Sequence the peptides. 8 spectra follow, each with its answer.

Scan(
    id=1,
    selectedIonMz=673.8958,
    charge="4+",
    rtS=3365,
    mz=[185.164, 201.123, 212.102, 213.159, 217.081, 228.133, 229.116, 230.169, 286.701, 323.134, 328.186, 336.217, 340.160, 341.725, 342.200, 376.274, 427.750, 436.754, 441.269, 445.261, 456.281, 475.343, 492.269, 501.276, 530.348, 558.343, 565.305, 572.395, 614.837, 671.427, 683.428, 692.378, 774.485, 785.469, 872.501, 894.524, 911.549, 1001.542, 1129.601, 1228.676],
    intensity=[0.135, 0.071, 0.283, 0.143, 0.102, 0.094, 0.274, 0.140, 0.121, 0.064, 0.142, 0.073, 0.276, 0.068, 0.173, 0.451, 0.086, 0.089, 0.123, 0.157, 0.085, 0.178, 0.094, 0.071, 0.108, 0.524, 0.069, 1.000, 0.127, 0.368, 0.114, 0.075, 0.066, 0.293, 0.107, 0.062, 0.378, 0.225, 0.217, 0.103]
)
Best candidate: (tmt)-TNILNSEQVIVEVLPNQPVK(tmt)
Posterior probability: 0.99
Also possible: none close
Modifications: a TMT 6/10/11-plex tag on the N-terminus and a TMT 6/10/11-plex tag on K20; Error: -1.3 ppm; Protein: Structural maintenance of chromosomes flexible hinge domain-containing protein 1 (SMCHD1, A6NHR9); Residues the ladder does not order: T1-N2, I10-L14, P15-Q17
Ion assignments:
376.27  y1
475.34  y2
572.40  y3
286.70  y3(2+)
911.55  y6
456.28  y6(2+)
445.26  b2
558.34  b3
671.43  b4
785.47  b5
872.50  b6
1001.54  b7
1129.60  b8
1228.68  b9
683.43  y4-NH3
894.52  y6-NH3
530.35  a3
185.16  int VI-CO
201.12  int VE-CO
212.10  int PN
213.16  int VI
217.08  int SE
228.13  int NI
229.12  int VE
328.19  int VEV
340.16  int PNQ
342.20  int IVE
441.27  int VIVE
230.17  tag ion

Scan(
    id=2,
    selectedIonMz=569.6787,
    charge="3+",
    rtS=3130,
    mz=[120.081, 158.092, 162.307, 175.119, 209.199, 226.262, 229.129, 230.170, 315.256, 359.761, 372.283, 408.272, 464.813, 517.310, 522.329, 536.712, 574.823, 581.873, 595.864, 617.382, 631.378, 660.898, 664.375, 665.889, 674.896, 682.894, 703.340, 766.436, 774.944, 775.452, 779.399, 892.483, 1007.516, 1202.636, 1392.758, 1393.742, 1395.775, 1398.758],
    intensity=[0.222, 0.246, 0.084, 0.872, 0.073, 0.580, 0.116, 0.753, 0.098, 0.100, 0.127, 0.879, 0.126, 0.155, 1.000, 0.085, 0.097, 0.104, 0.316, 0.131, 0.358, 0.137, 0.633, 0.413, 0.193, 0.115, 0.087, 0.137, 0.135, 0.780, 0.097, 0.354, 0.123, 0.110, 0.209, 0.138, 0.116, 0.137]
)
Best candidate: (tmt)-LK(tmt)DLDFASLAR
Posterior probability: 0.99
Also possible: none close
Modifications: a TMT 6/10/11-plex tag on the N-terminus and a TMT 6/10/11-plex tag on K2; Error: +0.6 ppm; Protein: ATP-dependent RNA helicase DDX55 (DDX55, Q8NHQ9); Residues the ladder does not order: L9-A10
Ion assignments:
175.12  y1
517.31  y5
664.38  y6
779.40  y7
892.48  y8
1007.52  y9
682.89  y10(2+)
408.27  b3(2+)
464.81  b4(2+)
522.33  b5(2+)
595.86  b6(2+)
631.38  b7(2+)
674.90  b8(2+)
158.09  y1-NH3
229.13  y2-NH3
665.89  b8-H2O(2+)
315.26  a1
120.08  imm(F)
230.17  tag ion

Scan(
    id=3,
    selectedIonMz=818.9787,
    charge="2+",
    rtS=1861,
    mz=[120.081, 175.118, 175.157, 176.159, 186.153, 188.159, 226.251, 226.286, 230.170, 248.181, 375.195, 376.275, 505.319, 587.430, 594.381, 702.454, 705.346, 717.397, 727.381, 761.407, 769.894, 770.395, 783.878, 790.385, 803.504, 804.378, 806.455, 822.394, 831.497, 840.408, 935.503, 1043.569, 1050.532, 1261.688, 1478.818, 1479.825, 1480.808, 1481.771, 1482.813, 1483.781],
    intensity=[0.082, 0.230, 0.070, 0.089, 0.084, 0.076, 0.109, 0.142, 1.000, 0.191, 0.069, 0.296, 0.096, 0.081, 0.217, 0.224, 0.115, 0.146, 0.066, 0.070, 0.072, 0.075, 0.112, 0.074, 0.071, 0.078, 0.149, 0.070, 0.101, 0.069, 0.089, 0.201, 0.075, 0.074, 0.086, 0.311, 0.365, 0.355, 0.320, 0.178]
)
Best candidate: (tmt)-K(tmt)DEPDAFK(tmt)
Posterior probability: 0.99
Also possible: none close
Modifications: a TMT 6/10/11-plex tag on the N-terminus, a TMT 6/10/11-plex tag on K1 and a TMT 6/10/11-plex tag on K8; Error: -0.7 ppm; Protein: Prolyl 4-hydroxylase subunit alpha-1 (P4HA1, P13674); Residues the ladder does not order: P4-D5, A6-F7
Ion assignments:
376.28  y1
594.38  y3
806.46  y5
935.50  y6
1050.53  y7
587.43  b1
702.45  b2
831.50  b3
1043.57  b5
1261.69  b7
803.50  a3
120.08  imm(F)
230.17  tag ion

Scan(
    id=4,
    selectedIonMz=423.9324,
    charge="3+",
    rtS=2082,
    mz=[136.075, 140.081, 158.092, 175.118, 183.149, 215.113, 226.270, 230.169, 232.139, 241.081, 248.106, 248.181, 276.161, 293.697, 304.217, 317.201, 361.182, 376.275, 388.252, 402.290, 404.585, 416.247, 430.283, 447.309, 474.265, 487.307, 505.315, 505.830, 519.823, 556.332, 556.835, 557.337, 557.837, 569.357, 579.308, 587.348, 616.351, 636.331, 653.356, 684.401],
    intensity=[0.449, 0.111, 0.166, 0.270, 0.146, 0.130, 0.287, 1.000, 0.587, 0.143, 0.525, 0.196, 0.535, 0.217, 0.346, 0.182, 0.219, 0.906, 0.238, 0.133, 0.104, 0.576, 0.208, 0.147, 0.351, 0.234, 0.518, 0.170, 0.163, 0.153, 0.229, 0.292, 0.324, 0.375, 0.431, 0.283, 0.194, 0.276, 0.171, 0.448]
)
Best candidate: (tmt)-SIRPLLEGR
Posterior probability: 0.99
Also possible: none close
Modifications: a TMT 6/10/11-plex tag on the N-terminus; Error: -1.1 ppm; Protein: ATP-dependent RNA helicase DDX18 (DDX18, Q9NVP1); Residues the ladder does not order: none
Ion assignments:
175.12  y1
232.14  y2
361.18  y3
474.27  y4
587.35  y5
684.40  y6
317.20  b1
430.28  b2
293.70  b3(2+)
519.82  b7(2+)
158.09  y1-NH3
215.11  y2-NH3
569.36  b3-NH3
402.29  a2
230.17  tag ion

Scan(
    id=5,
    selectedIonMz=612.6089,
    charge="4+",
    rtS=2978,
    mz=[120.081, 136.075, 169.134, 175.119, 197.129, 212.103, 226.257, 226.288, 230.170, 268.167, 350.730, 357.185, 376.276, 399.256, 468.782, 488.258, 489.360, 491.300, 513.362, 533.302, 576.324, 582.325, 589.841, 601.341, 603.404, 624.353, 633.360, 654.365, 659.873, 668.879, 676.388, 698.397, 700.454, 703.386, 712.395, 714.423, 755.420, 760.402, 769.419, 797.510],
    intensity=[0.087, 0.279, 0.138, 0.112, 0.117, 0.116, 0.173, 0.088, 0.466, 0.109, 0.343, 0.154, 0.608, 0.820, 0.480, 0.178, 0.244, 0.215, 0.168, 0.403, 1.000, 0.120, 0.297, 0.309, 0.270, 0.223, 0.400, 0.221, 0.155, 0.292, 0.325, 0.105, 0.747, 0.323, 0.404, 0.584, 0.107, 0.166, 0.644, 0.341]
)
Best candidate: (tmt)-SK(tmt)FDELSASNLPPNLK(tmt)
Posterior probability: 0.99
Also possible: none close
Modifications: a TMT 6/10/11-plex tag on the N-terminus, a TMT 6/10/11-plex tag on K2 and a TMT 6/10/11-plex tag on K16; Error: +1.0 ppm; Protein: Large ribosomal subunit protein mL50 (MRPL50, Q8N5N7); Residues the ladder does not order: S1-D4
Ion assignments:
376.28  y1
489.36  y2
603.40  y3
700.45  y4
350.73  y4(2+)
797.51  y5
399.26  y5(2+)
468.78  b4(2+)
533.30  b5(2+)
589.84  b6(2+)
633.36  b7(2+)
668.88  b8(2+)
712.40  b9(2+)
769.42  b10(2+)
624.35  b7-H2O(2+)
659.87  b8-H2O(2+)
703.39  b9-H2O(2+)
760.40  b10-H2O(2+)
212.10  int PN
120.08  imm(F)
230.17  tag ion

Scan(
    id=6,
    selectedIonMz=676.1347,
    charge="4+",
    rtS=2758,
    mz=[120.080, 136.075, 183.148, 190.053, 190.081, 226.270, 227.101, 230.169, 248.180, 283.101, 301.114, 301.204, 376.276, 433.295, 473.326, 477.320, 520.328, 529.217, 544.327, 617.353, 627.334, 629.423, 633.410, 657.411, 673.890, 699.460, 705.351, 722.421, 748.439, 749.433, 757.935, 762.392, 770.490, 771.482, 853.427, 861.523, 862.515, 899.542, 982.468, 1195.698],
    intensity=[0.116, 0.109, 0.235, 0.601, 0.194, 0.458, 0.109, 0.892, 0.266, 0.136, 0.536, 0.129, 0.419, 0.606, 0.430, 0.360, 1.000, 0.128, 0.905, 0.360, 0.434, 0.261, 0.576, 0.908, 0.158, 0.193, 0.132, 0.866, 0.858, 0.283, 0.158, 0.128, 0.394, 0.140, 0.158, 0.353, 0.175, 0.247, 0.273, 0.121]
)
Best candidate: (tmt)-SLNIIENSSAPIC(cam)ENK(tmt)PK(tmt)
Posterior probability: 0.99
Also possible: none close
Modifications: a TMT 6/10/11-plex tag on the N-terminus, carbamidomethylation on C13, a TMT 6/10/11-plex tag on K16 and a TMT 6/10/11-plex tag on K18; Error: +0.3 ppm; Protein: Outer kinetochore KNL1 complex subunit KNL1 (KNL1, Q8NG31); Residues the ladder does not order: S1-N3, N7-S9, C13-K16
Ion assignments:
376.28  y1
473.33  y2
617.35  y6(2+)
673.89  y7(2+)
722.42  y8(2+)
757.94  y9(2+)
544.33  b3
657.41  b4
770.49  b5
899.54  b6
749.43  y9-NH3(2+)
230.17  tag ion

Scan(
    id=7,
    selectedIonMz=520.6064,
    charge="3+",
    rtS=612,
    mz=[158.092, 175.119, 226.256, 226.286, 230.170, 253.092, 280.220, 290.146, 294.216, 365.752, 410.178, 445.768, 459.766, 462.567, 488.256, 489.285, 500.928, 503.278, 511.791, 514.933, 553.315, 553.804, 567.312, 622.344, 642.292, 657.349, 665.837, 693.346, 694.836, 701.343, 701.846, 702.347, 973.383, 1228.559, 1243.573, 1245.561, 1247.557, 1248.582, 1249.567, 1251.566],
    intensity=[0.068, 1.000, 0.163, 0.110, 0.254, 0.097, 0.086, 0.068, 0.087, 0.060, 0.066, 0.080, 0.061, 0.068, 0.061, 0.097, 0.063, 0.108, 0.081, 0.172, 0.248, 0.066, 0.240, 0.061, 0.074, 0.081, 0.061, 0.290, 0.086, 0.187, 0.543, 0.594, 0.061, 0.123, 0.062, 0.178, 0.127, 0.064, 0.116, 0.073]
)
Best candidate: (tmt)-K(tmt)GNC(cam)SQHDR
Posterior probability: 0.98
Also possible: none close
Modifications: a TMT 6/10/11-plex tag on the N-terminus, a TMT 6/10/11-plex tag on K1 and carbamidomethylation on C4; Error: -4.2 ppm; Protein: Protein pelota homolog (PELO, Q9BRX2); Residues the ladder does not order: G2-C4
Ion assignments:
175.12  y1
290.15  y2
642.29  y5
973.38  y8
294.22  b1(2+)
459.77  b4(2+)
503.28  b5(2+)
567.31  b6(2+)
693.35  b8(2+)
158.09  y1-NH3
410.18  y3-NH3
514.93  precursor-NH3(3+)
230.17  tag ion

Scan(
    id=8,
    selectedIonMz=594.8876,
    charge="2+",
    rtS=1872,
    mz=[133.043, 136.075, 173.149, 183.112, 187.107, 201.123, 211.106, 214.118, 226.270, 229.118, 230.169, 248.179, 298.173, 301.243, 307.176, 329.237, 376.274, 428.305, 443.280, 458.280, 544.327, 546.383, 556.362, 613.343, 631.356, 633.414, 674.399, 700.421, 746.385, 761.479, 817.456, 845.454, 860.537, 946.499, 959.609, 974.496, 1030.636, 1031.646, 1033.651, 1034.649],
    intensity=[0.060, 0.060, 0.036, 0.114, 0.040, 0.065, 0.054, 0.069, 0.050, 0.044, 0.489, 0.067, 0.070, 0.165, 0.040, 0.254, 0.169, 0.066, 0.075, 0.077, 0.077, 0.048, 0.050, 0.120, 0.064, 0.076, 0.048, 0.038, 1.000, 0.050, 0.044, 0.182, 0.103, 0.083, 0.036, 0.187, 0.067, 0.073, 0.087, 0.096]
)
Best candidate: (tmt)-VVQSGIK(tmt)
Posterior probability: 0.99
Also possible: none close
Modifications: a TMT 6/10/11-plex tag on the N-terminus and a TMT 6/10/11-plex tag on K7; Error: -3.1 ppm; Protein: Histone-lysine N-methyltransferase EHMT2 (EHMT2, Q96KQ7); Residues the ladder does not order: none
Ion assignments:
376.27  y1
546.38  y3
633.41  y4
761.48  y5
860.54  y6
329.24  b1
428.31  b2
556.36  b3
700.42  b5
301.24  a1
230.17  tag ion

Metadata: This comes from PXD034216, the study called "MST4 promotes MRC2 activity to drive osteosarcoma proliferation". The sample was taken from Homo sapiens. The study examines how the kinase MST4 drives osteosarcoma cell proliferation. SaOS-2 osteosarcoma cells overexpressing MST4 were compared with empty-vector control cells (three dish replicates each) by TMT-labelled quantitative proteomics, with follow-up PRM validation and siRNA knockdown of candidate proteins. Recorded for this sample: strain: SaOS-2; material: osteosarcoma cells; tmt mix: MST4 overexpression and empty vector control, three replicates each. Digestion enzyme: trypsin. Acquired on Orbitrap Fusion with HCD.